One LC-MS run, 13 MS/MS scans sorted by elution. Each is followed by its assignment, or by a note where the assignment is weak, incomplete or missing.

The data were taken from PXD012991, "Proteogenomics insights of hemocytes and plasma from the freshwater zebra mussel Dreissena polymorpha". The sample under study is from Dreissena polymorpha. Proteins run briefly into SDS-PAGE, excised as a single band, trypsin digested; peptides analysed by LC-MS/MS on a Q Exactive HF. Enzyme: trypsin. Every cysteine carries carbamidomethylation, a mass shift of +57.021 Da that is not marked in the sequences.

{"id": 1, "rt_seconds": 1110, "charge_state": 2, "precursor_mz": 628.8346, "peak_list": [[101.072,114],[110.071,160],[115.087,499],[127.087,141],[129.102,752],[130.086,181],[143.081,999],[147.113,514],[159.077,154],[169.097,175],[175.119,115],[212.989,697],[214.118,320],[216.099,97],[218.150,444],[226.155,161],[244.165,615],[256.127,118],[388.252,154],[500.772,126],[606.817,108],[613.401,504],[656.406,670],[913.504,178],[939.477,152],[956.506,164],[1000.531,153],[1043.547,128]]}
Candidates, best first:
#1 AAASGDQPK(+43.01)AVAK - probable
Precursor mass error: +2.1 ppm; Neutral mass: 1255.655 Da; Residues the ladder does not order: S4-Q7, P8-K9, A10-V11
Annotation:
immonium Q: 101.072
a2+: 115.087
y1-H2O+: 129.102
y1-NH3+: 130.086
b2+: 143.081
y1+: 147.113
internal-AS: 159.077
b3+: 214.118
internal-ASG: 216.099
y2+: 218.150
y4+: 388.252
y6+: 656.406
y10+: 1043.547

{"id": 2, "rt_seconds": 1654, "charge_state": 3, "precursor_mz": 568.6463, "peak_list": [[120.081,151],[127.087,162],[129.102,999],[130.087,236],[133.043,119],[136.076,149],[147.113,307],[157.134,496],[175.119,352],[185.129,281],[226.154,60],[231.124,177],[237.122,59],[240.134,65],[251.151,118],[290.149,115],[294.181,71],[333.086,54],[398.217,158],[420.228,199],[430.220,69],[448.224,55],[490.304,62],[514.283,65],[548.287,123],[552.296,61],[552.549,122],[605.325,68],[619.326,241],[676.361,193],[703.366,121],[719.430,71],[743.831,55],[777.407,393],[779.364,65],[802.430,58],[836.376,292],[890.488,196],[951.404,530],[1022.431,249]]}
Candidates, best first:
#1 EAKHPIHLTADTTLR with an M+1 precursor - probable
Neutral mass: 1702.917 Da (M+1 peak); Residues the ladder does not order: E1-H7, T12-L14
Annotation:
y1+: 175.119
b7-H2O++: 398.217
b4-H2O+: 448.224
y4+: 490.304
b9++: 514.283
y5+: 605.325
y6+: 676.361
y7+: 777.407
y8+: 890.488

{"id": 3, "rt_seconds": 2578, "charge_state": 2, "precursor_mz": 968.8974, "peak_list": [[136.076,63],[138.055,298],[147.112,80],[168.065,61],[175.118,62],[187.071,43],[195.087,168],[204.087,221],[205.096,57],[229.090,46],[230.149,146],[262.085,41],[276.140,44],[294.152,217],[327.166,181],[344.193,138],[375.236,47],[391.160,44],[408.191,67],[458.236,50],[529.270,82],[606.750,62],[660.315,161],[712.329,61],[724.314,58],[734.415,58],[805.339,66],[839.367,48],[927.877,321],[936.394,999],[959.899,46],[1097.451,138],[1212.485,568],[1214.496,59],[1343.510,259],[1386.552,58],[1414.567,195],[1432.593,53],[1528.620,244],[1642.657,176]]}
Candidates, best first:
#1 FGEDAERYEDMANNM(+15.99)K with an M+1 precursor - confident
Neutral mass: 1935.780 Da (M+1 peak); Residues the ladder does not order: F1-G2, E3-R7, Y8-E9
Annotation:
immonium Y: 136.076
y1+: 147.112
internal-GE: 187.071
b2+: 205.096
y2-CH4SO+: 230.149
internal-NM(+15.99): 262.085
y2-H2O+: 276.140
y2+: 294.152
y3-CH4SO+: 344.193
y3-NH3+: 391.160
y3+: 408.191
y4-CH4SO+: 458.236
b10++: 606.750
y6-CH4SO+: 660.315
y6+: 724.314
b7+: 805.339
precursor-CH4SO++: 936.394
precursor-NH3++: 959.899
b9+: 1097.451
b10+: 1212.485
b11+: 1343.510
b12+: 1414.567
b13+: 1528.620
b14+: 1642.657

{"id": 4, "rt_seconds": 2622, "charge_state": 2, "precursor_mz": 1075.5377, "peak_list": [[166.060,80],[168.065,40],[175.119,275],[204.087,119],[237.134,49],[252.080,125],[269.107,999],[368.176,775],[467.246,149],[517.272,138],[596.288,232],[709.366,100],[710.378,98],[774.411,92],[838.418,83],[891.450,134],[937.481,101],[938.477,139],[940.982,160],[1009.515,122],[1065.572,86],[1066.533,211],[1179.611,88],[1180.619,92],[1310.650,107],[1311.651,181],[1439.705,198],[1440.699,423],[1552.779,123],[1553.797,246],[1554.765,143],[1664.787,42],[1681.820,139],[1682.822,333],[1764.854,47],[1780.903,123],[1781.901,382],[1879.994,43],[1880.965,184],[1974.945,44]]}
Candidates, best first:
#1 MHVVEIEMNKYKENLDR with an M+2 precursor - probable
Neutral mass: 2149.061 Da (M+2 peak); Residues the ladder does not order: M1-H2, K12-E13, N14-D16
Annotation:
y1+: 175.119
internal-HV: 237.134
b2+: 269.107
b3+: 368.176
b4+: 467.246
y4+: 517.272
b5+: 596.288
b6+: 709.366
y6+: 774.411
b7+: 838.418
y7+: 937.481
y7+ 13C: 938.477
y8+: 1065.572
y9+: 1179.611
y9+ 13C: 1180.619
y10+: 1310.650
y10+ 13C: 1311.651
y11+: 1439.705
y11+ 13C: 1440.699
y12+: 1552.779
y13-NH3+: 1664.787
y13+: 1681.820
y13+ 13C: 1682.822
y14+: 1780.903
y14+ 13C: 1781.901

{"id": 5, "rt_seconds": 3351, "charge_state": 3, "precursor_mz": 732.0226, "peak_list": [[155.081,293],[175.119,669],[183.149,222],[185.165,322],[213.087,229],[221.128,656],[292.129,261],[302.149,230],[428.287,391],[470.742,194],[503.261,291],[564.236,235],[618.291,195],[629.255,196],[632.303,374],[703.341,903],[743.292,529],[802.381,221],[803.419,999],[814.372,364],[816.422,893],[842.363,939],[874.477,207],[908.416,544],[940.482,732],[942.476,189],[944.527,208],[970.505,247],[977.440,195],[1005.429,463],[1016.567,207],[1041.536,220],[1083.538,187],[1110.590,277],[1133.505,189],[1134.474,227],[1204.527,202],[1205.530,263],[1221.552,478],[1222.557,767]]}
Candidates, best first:
#1 TFKPDFGCEGIHGGNMLGVR with an M+2 precursor - probable
Neutral mass: 2193.046 Da (M+2 peak); Residues the ladder does not order: T1-K3, P4-D5, F6-E9, G10-I11, G13-V19
Annotation:
y1+: 175.119
a2+: 221.128
y9++: 470.742
y15++: 802.381
y8+: 803.419
y17++: 908.416
y9+: 940.482
y11+: 1110.590

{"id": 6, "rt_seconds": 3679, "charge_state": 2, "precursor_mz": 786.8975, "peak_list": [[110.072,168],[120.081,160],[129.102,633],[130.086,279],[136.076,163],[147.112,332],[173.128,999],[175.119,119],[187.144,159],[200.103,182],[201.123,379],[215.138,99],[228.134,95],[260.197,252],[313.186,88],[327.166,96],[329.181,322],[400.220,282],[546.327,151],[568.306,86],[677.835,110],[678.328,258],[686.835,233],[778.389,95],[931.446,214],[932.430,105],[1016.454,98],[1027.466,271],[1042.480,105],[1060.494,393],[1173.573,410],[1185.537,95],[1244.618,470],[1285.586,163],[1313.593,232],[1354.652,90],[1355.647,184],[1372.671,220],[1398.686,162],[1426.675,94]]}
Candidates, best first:
#1 TVQAIETFDASQLK with a sodium ion in place of a proton (+21.982 Da) (unlocalised) - probable
Neutral mass: 1571.780 Da
Annotation:
immonium F: 120.081
y1-H2O+: 129.102
y1-NH3+: 130.086
y1+: 147.112
a2+: 173.128
internal-QA: 200.103
b2+: 201.123
internal-VQ: 228.134
y2+: 260.197
internal-QAI: 313.186
b3+: 329.181
b4+: 400.220
y5+: 546.327
y12-H2O++: 677.835
y12-NH3++: 678.328
y12++: 686.835
precursor-NH3++: 778.389
y8+: 931.446
b9+: 1027.466
y9-H2O+: 1042.480
y9+: 1060.494
y10+: 1173.573
b11+: 1185.537
y11+: 1244.618
b12+: 1313.593
y12-H2O+: 1354.652
y12-NH3+: 1355.647
y12+: 1372.671
a13+: 1398.686
b13+: 1426.675

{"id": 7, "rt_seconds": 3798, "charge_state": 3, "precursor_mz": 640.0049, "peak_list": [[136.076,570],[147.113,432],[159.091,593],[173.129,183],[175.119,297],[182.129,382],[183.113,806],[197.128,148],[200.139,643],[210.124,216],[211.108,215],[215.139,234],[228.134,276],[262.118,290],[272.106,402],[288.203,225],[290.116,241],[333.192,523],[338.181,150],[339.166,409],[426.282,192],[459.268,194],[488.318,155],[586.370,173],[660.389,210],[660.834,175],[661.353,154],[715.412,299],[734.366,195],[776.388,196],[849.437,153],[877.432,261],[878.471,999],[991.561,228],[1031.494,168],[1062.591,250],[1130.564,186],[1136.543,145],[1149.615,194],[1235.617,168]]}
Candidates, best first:
#1 QVQVNIVGDRDNFVWK with an M+1 precursor - probable
Neutral mass: 1916.993 Da (M+1 peak); Residues the ladder does not order: Q1-V2, Q3-I6, G8-V14
Annotation:
y1+: 147.113
immonium W: 159.091
a2+: 200.139
b2-H2O+: 210.124
b2-NH3+: 211.108
b2+: 228.134
y2+: 333.192
b3-H2O+: 338.181
b3-NH3+: 339.166
b12-H2O++: 660.834
b13-H2O++: 734.366
b15-NH3++: 877.432
y9+: 1136.543
y10+: 1235.617

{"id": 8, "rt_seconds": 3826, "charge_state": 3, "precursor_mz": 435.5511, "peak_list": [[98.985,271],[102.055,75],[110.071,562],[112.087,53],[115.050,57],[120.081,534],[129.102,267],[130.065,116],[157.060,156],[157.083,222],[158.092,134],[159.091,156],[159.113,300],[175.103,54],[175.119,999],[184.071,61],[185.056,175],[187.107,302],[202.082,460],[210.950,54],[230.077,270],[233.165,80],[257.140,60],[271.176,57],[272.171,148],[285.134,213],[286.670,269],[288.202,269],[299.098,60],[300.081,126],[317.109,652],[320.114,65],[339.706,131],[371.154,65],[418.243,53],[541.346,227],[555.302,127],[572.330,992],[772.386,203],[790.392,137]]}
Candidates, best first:
#1 VSNDVW(+31.99)HFLR - probable
Precursor mass error: +0.4 ppm; Neutral mass: 1303.631 Da; Residues the ladder does not order: V1-S2, N3-V5, H7-F8
Annotation:
immonium H: 110.071
immonium R-NH3: 112.087
immonium F: 120.081
y1-NH3+: 158.092
immonium W: 159.091
a2+: 159.113
y1+: 175.119
internal-SN-H2O: 184.071
b2+: 187.107
internal-SN: 202.082
internal-ND: 230.077
internal-HF-CO: 257.140
y2-NH3+: 271.176
internal-HF: 285.134
y4++: 286.670
y2+: 288.202
internal-SND-H2O: 299.098
internal-SND: 317.109
y3-NH3+: 418.243
y4-NH3+: 555.302
y4+: 572.330
y5+: 790.392

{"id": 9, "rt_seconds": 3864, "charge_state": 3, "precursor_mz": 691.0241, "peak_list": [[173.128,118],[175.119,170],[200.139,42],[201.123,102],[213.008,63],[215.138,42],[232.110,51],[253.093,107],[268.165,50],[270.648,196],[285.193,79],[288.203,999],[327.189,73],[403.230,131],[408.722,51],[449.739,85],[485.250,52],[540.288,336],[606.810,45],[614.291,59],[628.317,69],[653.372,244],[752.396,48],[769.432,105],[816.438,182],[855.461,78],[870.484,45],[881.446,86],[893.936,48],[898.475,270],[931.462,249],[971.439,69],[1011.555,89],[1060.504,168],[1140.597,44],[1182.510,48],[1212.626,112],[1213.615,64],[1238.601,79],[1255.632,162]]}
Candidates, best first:
#1 LK(+43.01)VRNDELEDYLHDIR - likely
#2 (+43.01)-LKVRNDELEDYLHDIR - unlikely
Neutral mass: 2070.050 Da
Annotation (first sequence):
y1+: 175.119
internal-HD: 253.093
b2-NH3+: 268.165
y4++: 270.648
b2+: 285.193
y2+: 288.203
y5++: 327.189
y3+: 403.230
y6++: 408.722
b7++: 449.739
internal-VRND: 485.250
y4+: 540.288
b10++: 628.317
y5+: 653.372
b6-NH3+: 752.396
b6+: 769.432
y6+: 816.438
a7+: 870.484
b7-NH3+: 881.446
y14++: 893.936
b7+: 898.475
y7+: 931.462
b8+: 1011.555
y8+: 1060.504
b9+: 1140.597
b10-NH3+: 1238.601
b10+: 1255.632

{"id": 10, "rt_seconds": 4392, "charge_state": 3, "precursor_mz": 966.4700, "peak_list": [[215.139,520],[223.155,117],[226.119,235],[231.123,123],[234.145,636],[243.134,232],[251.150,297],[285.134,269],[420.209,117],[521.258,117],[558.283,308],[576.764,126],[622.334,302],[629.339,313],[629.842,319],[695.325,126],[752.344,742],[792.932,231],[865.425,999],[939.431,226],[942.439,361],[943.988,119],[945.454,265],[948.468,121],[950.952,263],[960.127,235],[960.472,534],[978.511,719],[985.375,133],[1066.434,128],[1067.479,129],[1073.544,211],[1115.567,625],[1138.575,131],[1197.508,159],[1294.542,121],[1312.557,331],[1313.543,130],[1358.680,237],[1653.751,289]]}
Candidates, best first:
#1 ELNDTCHDVLDLLDKHLIGSSTGESK with an M+1 precursor - confident
Neutral mass: 2896.388 Da (M+1 peak); Residues the ladder does not order: E1-L2, N3-D8, V9-L10, G23-E24, S25-K26
Annotation:
a2+: 215.139
internal-HL-CO: 223.155
y2+: 234.145
b2+: 243.134
internal-HL: 251.150
y4+: 420.209
y5+: 521.258
y11++: 558.283
y12++: 622.334
y7+: 695.325
y8+: 752.344
y15++: 792.932
y9+: 865.425
b16-H2O++: 950.952
precursor-H2O+++: 960.127
precursor-NH3+++: 960.472
y10+: 978.511
b8+: 985.375
b9-H2O+: 1066.434
y20-H2O++: 1073.544
y11+: 1115.567
b10+: 1197.508
b11-H2O+: 1294.542
b11+: 1312.557
y13+: 1358.680
b14+: 1653.751

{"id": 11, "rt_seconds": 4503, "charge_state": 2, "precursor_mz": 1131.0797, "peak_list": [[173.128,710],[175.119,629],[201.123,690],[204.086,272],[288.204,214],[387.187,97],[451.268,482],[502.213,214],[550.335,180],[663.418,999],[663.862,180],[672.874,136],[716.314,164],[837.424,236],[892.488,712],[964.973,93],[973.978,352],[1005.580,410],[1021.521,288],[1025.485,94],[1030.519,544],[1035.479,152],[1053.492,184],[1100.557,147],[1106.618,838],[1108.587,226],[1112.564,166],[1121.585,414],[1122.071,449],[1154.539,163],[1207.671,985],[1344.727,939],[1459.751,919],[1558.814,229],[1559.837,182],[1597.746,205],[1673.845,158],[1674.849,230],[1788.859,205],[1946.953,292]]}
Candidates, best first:
#1 TVLGTDDVDHTTINDLVYLR with an M+1 precursor - confident
Neutral mass: 2260.145 Da (M+1 peak); Residues the ladder does not order: T1-V2, G4-T5, N14-D15
Annotation:
a2+: 173.128
y1+: 175.119
b2+: 201.123
y2+: 288.204
internal-LGTD: 387.187
y3+: 451.268
y4+: 550.335
y5+: 663.418
y11-H2O++: 663.862
y11++: 672.874
y14++: 837.424
y7+: 892.488
y17-H2O++: 964.973
y17++: 973.978
y8+: 1005.580
y18-H2O++: 1021.521
a10+: 1025.485
y18++: 1030.519
b10-H2O+: 1035.479
b10+: 1053.492
y9+: 1106.618
precursor-H2O++: 1121.585
precursor-NH3++: 1122.071
b11+: 1154.539
y10+: 1207.671
y11+: 1344.727
y12+: 1459.751
y13+: 1558.814
b15+: 1597.746
y14+: 1673.845
y14+ 13C: 1674.849
y15+: 1788.859
y17+: 1946.953

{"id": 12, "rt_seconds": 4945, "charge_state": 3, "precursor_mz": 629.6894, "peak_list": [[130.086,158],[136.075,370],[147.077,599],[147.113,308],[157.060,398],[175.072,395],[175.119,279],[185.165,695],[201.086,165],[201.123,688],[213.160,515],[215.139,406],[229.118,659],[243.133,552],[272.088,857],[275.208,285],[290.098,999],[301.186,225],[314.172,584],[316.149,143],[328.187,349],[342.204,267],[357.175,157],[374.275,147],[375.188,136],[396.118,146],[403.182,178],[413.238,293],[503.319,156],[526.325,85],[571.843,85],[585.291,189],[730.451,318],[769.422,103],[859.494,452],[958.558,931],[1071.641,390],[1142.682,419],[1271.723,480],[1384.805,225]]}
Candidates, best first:
#1 SSDLVIEAIVENLEVKK with an M+1 precursor - confident
Neutral mass: 1886.046 Da (M+1 peak); Residues the ladder does not order: N12-L13
Annotation:
y1-NH3+: 130.086
a2+: 147.077
y1+: 147.113
b2-H2O+: 157.060
b2+: 175.072
internal-LV-CO: 185.165
internal-EA: 201.086
internal-DL-CO: 201.123
internal-LV: 213.160
internal-IE-CO: 215.139
internal-DL: 229.118
internal-IE: 243.133
b3-H2O+: 272.088
y2+: 275.208
b3+: 290.098
internal-IEA: 314.172
internal-SDL: 316.149
internal-DLV: 328.187
internal-VIE: 342.204
internal-ENL: 357.175
y3+: 374.275
a4+: 375.188
b4+: 403.182
internal-VIEA: 413.238
y4+: 503.319
y10++: 571.843
y6+: 730.451
y7+: 859.494
y8+: 958.558
y9+: 1071.641
y10+: 1142.682
y11+: 1271.723
y12+: 1384.805

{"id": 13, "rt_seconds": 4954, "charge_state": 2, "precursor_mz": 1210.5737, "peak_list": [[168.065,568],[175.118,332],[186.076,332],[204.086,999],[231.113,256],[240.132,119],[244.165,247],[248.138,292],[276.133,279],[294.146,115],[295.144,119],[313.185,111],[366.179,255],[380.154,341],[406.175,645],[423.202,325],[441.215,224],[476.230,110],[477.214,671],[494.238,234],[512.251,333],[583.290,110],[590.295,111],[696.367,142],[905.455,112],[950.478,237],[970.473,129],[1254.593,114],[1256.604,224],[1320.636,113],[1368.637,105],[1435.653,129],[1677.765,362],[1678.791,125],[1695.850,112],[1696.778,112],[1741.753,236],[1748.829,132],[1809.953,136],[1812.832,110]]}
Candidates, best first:
#1 QFFALAGNADEGDLSGELAAFM(+15.99)K with an M+2 precursor - possible
#2 QFFALAGN(+0.98)ADEGDLSGELAAFM(+15.99)K with an M+1 precursor - unlikely
Neutral mass: 2419.133 Da (M+2 peak)
Annotation (first sequence):
a2+: 248.138
b2+: 276.133
y2+: 294.146
internal-ALAG: 313.185
internal-FFA: 366.179
b3-NH3+: 406.175
b3+: 423.202
y3+: 441.215
b4-H2O+: 476.230
b4-NH3+: 477.214
b4+: 494.238
y4+: 512.251
y5+: 583.290
b5-NH3+: 590.295
y6+: 696.367
y12+: 1254.593